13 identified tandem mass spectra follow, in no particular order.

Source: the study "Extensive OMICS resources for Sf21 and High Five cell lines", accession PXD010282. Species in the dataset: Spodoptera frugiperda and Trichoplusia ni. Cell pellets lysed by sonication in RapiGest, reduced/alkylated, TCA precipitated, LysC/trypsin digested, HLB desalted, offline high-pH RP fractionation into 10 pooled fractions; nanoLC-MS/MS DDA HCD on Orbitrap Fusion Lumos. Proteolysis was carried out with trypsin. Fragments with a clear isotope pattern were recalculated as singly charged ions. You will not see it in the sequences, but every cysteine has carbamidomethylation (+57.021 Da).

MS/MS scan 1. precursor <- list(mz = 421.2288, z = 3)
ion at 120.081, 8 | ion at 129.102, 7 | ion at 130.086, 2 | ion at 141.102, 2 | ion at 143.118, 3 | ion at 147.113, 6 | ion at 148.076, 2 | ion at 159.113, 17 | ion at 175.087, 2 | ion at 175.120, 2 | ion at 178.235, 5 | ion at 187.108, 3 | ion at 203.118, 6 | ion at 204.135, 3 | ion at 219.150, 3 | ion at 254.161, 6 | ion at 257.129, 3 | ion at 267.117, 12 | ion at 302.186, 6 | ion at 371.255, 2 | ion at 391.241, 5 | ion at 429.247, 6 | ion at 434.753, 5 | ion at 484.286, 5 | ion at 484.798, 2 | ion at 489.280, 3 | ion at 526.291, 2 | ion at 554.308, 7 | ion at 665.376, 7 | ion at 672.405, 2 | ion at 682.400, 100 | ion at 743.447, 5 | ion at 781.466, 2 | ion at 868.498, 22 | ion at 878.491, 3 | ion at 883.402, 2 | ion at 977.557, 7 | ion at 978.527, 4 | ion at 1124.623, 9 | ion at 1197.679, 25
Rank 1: M(+15.99)FVSVPRPQGK
Probability: 0.99
Other candidates: none close
Precursor error: -0.2 ppm
Bond coverage: 7 of 10
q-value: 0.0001
Protein match: Pulmonary surfactant-associated protein B (LOC113497828, A0A7E5VYH6)
Observed mass: 1260.665 Da
Interpreted peaks: 147.11 -> y1, 204.14 -> y2, 429.25 -> y4, 682.40 -> y6, 781.47 -> y7, 391.24 -> y7++, 868.50 -> y8, 434.75 -> y8++, 484.29 -> y9++, 129.10 -> y1-H2O, 130.09 -> y1-NH3, 187.11 -> y2-NH3, 665.38 -> y6-NH3, 267.12 -> a2, 254.16 -> internal PR, 120.08 -> immonium F

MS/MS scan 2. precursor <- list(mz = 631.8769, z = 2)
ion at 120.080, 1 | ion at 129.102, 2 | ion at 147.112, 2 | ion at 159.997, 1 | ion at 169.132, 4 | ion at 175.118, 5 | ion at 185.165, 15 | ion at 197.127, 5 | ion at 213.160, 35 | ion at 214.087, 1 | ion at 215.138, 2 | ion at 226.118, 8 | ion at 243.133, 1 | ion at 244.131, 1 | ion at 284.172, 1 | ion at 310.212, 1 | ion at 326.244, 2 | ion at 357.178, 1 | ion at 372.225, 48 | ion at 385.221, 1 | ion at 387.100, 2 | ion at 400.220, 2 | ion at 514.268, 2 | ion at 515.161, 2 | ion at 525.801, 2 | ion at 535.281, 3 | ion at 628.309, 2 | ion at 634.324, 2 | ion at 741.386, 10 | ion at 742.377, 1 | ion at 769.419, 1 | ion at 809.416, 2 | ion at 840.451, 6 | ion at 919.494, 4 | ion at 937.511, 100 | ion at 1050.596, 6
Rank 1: VLIPVINETHK
Probability: 0.99
Other candidates: none close
Precursor error: -0.1 ppm
Bond coverage: 9 of 10
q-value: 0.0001
Protein match: HEAT repeat-containing protein 1 (LOC113501109, A0A7E5WB88)
Observed mass: 1261.739 Da
Interpreted peaks: 147.11 -> y1, 284.17 -> y2, 385.22 -> y3, 514.27 -> y4, 628.31 -> y5, 741.39 -> y6, 840.45 -> y7, 937.51 -> y8, 1050.60 -> y9, 525.80 -> y9++, 213.16 -> b2, 326.24 -> b3, 129.10 -> y1-H2O, 919.49 -> y8-H2O, 185.17 -> a2, 169.13 -> internal PV-CO, 197.13 -> internal PV, 310.21 -> internal IPV, 357.18 -> internal INE

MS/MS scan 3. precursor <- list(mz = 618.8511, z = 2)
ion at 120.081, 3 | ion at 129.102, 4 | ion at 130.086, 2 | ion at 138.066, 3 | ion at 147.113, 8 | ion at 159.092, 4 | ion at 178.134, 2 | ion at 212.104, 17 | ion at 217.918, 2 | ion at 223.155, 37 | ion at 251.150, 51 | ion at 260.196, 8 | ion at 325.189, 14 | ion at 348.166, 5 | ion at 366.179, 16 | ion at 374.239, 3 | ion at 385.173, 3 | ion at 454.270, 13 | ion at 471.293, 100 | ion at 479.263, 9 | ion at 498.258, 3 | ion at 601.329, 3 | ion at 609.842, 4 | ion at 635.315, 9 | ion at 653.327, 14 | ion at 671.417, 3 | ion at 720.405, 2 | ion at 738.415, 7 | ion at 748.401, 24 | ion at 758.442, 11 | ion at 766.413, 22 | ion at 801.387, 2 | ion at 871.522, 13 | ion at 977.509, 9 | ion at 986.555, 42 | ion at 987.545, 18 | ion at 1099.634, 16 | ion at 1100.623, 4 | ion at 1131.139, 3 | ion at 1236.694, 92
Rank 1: HLDLSSIPNLK
Probability: 0.99
Other candidates: none close
Precursor error: +0.2 ppm
Bond coverage: 10 of 10
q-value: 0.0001
Observed mass: 1235.688 Da
Interpreted peaks: 147.11 -> y1, 260.20 -> y2, 374.24 -> y3, 471.29 -> y4, 671.42 -> y6, 758.44 -> y7, 871.52 -> y8, 986.56 -> y9, 1099.63 -> y10, 251.15 -> b2, 366.18 -> b3, 479.26 -> b4, 653.33 -> b6, 766.41 -> b7, 977.51 -> b9, 129.10 -> y1-H2O, 130.09 -> y1-NH3, 454.27 -> y4-NH3, 348.17 -> b3-H2O, 635.32 -> b6-H2O, 748.40 -> b7-H2O, 223.16 -> a2, 738.42 -> a7, 609.84 -> prec-H2O++, 1236.69 -> prec, 212.10 -> internal PN, 325.19 -> internal IPN

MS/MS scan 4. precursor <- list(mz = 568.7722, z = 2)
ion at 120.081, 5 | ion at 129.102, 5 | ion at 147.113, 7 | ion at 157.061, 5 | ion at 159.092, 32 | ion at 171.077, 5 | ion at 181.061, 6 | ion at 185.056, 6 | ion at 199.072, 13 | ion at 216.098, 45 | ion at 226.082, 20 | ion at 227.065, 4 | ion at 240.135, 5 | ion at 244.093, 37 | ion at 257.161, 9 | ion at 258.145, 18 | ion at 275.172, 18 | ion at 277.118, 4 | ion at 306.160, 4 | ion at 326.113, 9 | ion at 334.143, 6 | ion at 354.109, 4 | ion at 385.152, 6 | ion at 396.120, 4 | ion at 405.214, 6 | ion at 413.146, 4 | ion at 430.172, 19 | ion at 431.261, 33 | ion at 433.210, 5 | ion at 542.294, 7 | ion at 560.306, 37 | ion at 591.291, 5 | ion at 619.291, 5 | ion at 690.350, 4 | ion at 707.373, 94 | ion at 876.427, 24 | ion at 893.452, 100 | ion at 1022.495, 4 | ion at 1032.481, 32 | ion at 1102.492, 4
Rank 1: NEWFEGVQK
Probability: 0.99
Other candidates: none close
Precursor error: +0.0 ppm
Bond coverage: 7 of 8
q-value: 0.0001
Observed mass: 1135.530 Da
Interpreted peaks: 147.11 -> y1, 275.17 -> y2, 431.26 -> y4, 560.31 -> y5, 707.37 -> y6, 893.45 -> y7, 1022.50 -> y8, 244.09 -> b2, 430.17 -> b3, 129.10 -> y1-H2O, 257.16 -> y2-H2O, 258.15 -> y2-NH3, 542.29 -> y5-H2O, 690.35 -> y6-NH3, 876.43 -> y7-NH3, 226.08 -> b2-H2O, 227.07 -> b2-NH3, 413.15 -> b3-NH3, 216.10 -> a2, 277.12 -> internal FE, 433.21 -> internal FEGV, 120.08 -> immonium F, 159.09 -> immonium W

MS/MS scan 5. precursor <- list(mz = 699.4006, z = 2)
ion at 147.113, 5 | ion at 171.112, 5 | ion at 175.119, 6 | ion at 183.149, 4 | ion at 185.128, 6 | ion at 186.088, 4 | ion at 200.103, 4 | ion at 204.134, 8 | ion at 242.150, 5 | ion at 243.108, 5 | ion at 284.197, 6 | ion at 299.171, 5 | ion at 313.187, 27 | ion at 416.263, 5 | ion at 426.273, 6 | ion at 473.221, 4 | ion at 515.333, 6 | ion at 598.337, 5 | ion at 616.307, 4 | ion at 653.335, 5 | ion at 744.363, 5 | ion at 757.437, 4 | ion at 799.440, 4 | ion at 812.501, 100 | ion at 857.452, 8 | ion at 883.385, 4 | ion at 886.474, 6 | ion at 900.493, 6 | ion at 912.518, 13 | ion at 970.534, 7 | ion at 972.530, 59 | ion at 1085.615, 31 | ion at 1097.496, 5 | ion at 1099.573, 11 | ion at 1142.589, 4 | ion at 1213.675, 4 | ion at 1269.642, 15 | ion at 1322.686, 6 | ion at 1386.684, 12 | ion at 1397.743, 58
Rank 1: LAQLCPTVVLQR
Probability: 0.99
Other candidates: none close
Precursor error: +0.4 ppm
Bond coverage: 7 of 11
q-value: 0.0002
Protein match: Cullin-associated NEDD8-dissociated protein 1 (LOC113496611, A0A7E5VTL8)
Observed mass: 1396.787 Da
Interpreted peaks: 175.12 -> y1, 416.26 -> y3, 515.33 -> y4, 812.50 -> y7, 972.53 -> y8, 1085.62 -> y9, 1213.68 -> y10, 185.13 -> b2, 313.19 -> b3, 426.27 -> b4, 598.34 -> y10-H2O++, 200.10 -> internal AQ, 242.15 -> internal QL, 473.22 -> internal AQLC

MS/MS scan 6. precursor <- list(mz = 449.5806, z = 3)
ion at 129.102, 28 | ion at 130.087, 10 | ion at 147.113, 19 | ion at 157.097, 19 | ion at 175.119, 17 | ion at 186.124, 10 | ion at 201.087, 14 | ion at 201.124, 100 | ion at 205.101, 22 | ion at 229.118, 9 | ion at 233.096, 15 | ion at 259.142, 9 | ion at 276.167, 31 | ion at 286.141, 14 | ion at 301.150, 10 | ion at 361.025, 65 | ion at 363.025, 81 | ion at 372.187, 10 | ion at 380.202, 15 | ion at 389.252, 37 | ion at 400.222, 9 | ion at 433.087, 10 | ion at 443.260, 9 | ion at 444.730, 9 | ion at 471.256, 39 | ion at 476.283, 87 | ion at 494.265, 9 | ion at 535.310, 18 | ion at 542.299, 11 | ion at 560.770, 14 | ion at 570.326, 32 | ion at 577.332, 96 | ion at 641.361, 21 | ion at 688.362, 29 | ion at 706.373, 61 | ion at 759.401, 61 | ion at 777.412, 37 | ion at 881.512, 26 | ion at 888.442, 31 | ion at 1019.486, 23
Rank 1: GKDVAVAETSLTR
Probability: 0.99
Other candidates: none close
Precursor error: -0.1 ppm
Bond coverage: 11 of 12
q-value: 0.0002
Protein match: NPC intracellular cholesterol transporter 1 isoform X1 (LOC113497190, A0A7E5VWB4)
Observed mass: 1345.720 Da
Interpreted peaks: 175.12 -> y1, 276.17 -> y2, 389.25 -> y3, 476.28 -> y4, 577.33 -> y5, 706.37 -> y6, 777.41 -> y7, 186.12 -> b2, 301.15 -> b3, 400.22 -> b4, 471.26 -> b5, 570.33 -> b6, 641.36 -> b7, 259.14 -> y2-NH3, 688.36 -> y6-H2O, 759.40 -> y7-H2O, 380.20 -> y7-H2O++, 443.26 -> a5, 201.09 -> internal AE, 201.12 -> internal SL, 286.14 -> internal DVA

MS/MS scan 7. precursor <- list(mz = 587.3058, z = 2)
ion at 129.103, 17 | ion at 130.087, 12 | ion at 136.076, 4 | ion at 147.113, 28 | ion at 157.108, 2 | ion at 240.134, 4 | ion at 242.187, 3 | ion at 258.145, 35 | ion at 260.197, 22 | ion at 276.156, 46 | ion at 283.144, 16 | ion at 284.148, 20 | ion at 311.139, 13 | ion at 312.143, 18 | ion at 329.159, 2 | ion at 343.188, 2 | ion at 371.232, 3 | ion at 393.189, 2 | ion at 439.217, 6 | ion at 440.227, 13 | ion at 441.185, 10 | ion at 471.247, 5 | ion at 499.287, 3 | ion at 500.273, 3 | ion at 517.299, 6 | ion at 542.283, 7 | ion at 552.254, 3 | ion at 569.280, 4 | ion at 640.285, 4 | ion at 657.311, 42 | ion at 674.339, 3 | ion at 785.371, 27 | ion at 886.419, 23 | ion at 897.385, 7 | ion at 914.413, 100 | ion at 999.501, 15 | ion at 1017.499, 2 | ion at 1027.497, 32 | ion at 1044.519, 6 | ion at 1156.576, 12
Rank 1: RWQADQELK
Probability: 0.99
Other candidates: none close
Precursor error: +2.7 ppm
Bond coverage: 8 of 8
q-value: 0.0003
Observed mass: 1172.597 Da
Interpreted peaks: 147.11 -> y1, 260.20 -> y2, 517.30 -> y4, 1017.50 -> y8, 343.19 -> b2, 471.25 -> b3, 542.28 -> b4, 657.31 -> b5, 329.16 -> b5++, 785.37 -> b6, 393.19 -> b6++, 914.41 -> b7, 1027.50 -> b8, 129.10 -> y1-H2O, 130.09 -> y1-NH3, 242.19 -> y2-H2O, 371.23 -> y3-H2O, 499.29 -> y4-H2O, 500.27 -> y4-NH3, 640.29 -> b5-NH3, 897.39 -> b7-NH3, 886.42 -> a7, 999.50 -> a8

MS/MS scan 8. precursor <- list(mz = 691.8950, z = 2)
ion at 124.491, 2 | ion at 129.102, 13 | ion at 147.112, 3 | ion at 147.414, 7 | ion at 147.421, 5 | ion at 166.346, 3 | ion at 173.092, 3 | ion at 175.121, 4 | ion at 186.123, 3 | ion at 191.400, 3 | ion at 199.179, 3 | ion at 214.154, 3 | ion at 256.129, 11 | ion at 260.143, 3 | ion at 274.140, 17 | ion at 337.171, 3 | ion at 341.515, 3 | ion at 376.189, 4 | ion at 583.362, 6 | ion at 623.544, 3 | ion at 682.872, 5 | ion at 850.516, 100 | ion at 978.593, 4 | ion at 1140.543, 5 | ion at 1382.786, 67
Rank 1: TATMKPGIPLPTR
Probability: 0.99
Other candidates: none close
Precursor error: +0.2 ppm
Bond coverage: 6 of 12
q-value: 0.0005
Protein match: Large ribosomal subunit protein uL11m (LOC113498932, A0A7E5W310)
Observed mass: 1381.775 Da
Interpreted peaks: 175.12 -> y1, 583.36 -> y5, 850.52 -> y8, 978.59 -> y9, 173.09 -> b2, 274.14 -> b3, 256.13 -> b3-H2O, 1382.79 -> prec, 260.14 -> internal MK

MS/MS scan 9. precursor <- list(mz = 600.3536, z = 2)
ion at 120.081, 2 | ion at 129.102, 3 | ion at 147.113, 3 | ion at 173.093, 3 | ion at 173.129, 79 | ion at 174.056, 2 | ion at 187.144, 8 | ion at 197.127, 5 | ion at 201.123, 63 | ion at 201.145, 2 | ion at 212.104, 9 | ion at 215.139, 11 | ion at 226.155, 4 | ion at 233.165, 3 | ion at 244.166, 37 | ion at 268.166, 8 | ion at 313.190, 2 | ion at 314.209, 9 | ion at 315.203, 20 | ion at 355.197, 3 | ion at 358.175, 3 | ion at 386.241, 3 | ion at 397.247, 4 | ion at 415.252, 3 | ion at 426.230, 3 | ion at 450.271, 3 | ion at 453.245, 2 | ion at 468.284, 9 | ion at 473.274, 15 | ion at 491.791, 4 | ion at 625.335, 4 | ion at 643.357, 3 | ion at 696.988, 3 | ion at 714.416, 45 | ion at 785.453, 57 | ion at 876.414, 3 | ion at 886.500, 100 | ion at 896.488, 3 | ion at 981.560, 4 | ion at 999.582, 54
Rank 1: SLLTALQSAAPK
Probability: 0.99
Other candidates: none close
Precursor error: +0.4 ppm
Bond coverage: 9 of 11
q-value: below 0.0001
Protein match: Cell division control protein 45 homolog (LOC113494505, A0A7E5VK35)
Observed mass: 1198.693 Da
Interpreted peaks: 147.11 -> y1, 244.17 -> y2, 315.20 -> y3, 386.24 -> y4, 473.27 -> y5, 714.42 -> y7, 785.45 -> y8, 886.50 -> y9, 999.58 -> y10, 201.12 -> b2, 314.21 -> b3, 415.25 -> b4, 129.10 -> y1-H2O, 226.16 -> y2-H2O, 397.25 -> b4-H2O, 468.28 -> b5-H2O, 173.13 -> a2, 173.09 -> internal TA, 187.14 -> internal LT-CO, 197.13 -> internal LT-H2O, 215.14 -> internal LT, 358.18 -> internal QSAA

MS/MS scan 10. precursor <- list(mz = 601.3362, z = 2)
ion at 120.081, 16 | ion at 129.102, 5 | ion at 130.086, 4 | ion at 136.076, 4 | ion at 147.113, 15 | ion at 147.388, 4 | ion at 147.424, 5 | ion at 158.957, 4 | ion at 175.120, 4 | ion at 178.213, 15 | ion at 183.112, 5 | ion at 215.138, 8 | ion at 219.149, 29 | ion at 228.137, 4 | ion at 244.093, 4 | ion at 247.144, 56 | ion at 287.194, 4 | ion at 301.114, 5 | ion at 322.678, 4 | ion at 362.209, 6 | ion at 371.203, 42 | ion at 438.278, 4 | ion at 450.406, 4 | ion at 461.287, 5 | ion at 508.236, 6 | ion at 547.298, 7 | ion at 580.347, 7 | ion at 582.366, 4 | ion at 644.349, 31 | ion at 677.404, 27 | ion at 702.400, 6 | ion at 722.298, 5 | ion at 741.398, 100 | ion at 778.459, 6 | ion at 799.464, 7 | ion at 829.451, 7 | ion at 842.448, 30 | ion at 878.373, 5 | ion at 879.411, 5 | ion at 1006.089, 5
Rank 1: VFITPPPGM(+15.99)VK
Probability: 0.99
Other candidates: none close
Precursor error: +0.1 ppm
Bond coverage: 6 of 10
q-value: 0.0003
Protein match: RNA helicase (LOC113494800, A0A7E5VL67)
Observed mass: 1200.658 Da
Interpreted peaks: 147.11 -> y1, 547.30 -> y5, 644.35 -> y6, 322.68 -> y6++, 741.40 -> y7, 371.20 -> y7++, 842.45 -> y8, 247.14 -> b2, 129.10 -> y1-H2O, 130.09 -> y1-NH3, 580.35 -> y6-CH4SO, 677.40 -> y7-CH4SO, 219.15 -> a2, 215.14 -> internal IT, 362.21 -> internal FIT, 120.08 -> immonium F

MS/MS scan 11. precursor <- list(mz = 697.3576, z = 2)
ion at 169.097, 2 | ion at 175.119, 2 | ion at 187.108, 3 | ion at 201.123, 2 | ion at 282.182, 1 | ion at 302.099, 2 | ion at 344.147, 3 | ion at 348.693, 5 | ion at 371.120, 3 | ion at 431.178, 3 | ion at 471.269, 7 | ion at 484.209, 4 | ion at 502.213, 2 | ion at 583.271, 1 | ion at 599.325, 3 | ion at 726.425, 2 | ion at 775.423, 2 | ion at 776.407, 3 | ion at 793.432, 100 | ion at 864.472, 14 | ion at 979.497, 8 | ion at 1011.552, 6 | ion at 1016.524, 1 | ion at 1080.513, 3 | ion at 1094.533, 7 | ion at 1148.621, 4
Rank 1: VSLDDAPPGAPGAAR
Probability: 0.99
Other candidates: none close
Precursor error: +0.6 ppm
Bond coverage: 9 of 14
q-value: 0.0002
Protein match: Integrator complex subunit 9 (LOC113500943, A0A7E5WAJ5)
Observed mass: 1392.701 Da
Interpreted peaks: 175.12 -> y1, 471.27 -> y5, 599.33 -> y7, 348.69 -> y8++, 793.43 -> y9, 864.47 -> y10, 979.50 -> y11, 1094.53 -> y12, 187.11 -> b2, 776.41 -> y9-NH3, 169.10 -> b2-H2O, 282.18 -> b3-H2O, 583.27 -> b6-H2O, 201.12 -> internal SL, 302.10 -> internal DDA, 344.15 -> internal LDD, 431.18 -> internal SLDD

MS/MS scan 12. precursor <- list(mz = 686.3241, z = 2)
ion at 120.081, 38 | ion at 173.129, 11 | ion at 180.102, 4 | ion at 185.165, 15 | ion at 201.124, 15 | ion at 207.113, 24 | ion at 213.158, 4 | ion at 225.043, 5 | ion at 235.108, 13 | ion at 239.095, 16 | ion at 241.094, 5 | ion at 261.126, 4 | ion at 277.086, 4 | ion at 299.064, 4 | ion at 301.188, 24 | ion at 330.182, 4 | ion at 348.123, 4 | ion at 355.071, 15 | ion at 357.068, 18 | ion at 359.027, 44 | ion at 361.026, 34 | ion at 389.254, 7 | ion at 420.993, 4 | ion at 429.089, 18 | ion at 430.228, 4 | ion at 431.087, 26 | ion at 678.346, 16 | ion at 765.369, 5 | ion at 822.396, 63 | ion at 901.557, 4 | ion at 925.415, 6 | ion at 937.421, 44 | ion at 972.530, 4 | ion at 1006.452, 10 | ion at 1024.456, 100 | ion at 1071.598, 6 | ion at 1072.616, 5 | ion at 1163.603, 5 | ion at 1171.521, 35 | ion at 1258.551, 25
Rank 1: ISFSDGSSSDTLR
Probability: 0.99
Other candidates: none close
Precursor error: +1.6 ppm
Bond coverage: 8 of 12
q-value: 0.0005
Observed mass: 1370.634 Da
Interpreted peaks: 389.25 -> y3, 678.35 -> y6, 765.37 -> y7, 822.40 -> y8, 937.42 -> y9, 1024.46 -> y10, 1171.52 -> y11, 1258.55 -> y12, 201.12 -> b2, 1006.45 -> y10-H2O, 330.18 -> b3-H2O, 173.13 -> a2, 207.11 -> internal SF-CO, 235.11 -> internal SF, 120.08 -> immonium F

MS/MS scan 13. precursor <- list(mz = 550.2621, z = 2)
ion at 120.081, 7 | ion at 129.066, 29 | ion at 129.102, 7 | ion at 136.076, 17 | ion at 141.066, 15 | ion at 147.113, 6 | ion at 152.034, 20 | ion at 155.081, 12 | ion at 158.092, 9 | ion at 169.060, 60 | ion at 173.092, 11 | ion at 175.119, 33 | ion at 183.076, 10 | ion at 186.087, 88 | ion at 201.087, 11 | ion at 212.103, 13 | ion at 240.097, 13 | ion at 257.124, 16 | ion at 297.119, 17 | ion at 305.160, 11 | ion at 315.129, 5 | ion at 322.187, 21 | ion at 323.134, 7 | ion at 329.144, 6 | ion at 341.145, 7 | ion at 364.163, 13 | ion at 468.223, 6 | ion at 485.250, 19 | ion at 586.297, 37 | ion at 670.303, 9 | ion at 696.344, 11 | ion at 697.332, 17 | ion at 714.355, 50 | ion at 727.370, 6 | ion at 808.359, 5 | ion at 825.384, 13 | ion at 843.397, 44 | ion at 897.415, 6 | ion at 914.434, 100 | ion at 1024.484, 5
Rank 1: GQAEQTYFR
Probability: 0.99
Other candidates: none close
Precursor error: +0.2 ppm
Bond coverage: 7 of 8
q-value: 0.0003
Observed mass: 1098.510 Da
Interpreted peaks: 175.12 -> y1, 322.19 -> y2, 485.25 -> y3, 586.30 -> y4, 714.36 -> y5, 843.40 -> y6, 914.43 -> y7, 186.09 -> b2, 257.12 -> b3, 305.16 -> y2-NH3, 468.22 -> y3-NH3, 696.34 -> y5-H2O, 697.33 -> y5-NH3, 825.38 -> y6-H2O, 897.42 -> y7-NH3, 1024.48 -> y8-H2O, 169.06 -> b2-NH3, 240.10 -> b3-NH3, 158.09 -> a2, 173.09 -> internal AE-CO, 183.08 -> internal AE-H2O, 201.09 -> internal AE, 329.14 -> internal QAE, 120.08 -> immonium F, 136.08 -> immonium Y